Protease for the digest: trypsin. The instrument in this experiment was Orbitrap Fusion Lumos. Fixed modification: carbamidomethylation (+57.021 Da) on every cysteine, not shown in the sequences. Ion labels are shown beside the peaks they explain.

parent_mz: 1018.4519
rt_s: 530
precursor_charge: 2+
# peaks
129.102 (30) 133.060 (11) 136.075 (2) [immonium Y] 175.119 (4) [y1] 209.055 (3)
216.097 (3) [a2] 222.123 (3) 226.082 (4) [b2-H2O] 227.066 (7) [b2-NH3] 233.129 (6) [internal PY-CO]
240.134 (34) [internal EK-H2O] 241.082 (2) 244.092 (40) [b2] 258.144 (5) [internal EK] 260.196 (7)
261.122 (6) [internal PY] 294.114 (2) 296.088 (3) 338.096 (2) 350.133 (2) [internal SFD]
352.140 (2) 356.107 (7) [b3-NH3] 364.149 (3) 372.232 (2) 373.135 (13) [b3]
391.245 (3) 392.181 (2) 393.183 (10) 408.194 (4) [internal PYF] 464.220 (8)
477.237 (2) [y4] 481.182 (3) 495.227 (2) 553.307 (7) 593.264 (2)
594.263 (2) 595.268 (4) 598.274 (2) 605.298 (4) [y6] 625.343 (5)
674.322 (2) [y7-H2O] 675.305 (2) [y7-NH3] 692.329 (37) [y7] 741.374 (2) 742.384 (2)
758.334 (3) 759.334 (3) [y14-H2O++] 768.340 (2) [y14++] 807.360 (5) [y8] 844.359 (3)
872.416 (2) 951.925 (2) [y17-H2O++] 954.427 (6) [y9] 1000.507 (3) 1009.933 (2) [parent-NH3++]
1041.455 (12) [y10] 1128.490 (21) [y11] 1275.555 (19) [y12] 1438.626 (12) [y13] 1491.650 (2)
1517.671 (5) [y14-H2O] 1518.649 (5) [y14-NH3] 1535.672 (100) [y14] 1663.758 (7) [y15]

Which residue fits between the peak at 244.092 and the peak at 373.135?
Taking the difference yields 129.043, in agreement with glutamate (E), residue mass 129.043.

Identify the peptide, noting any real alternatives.
DQEKPYFSSFDSGASTNR
Est. probability: 99%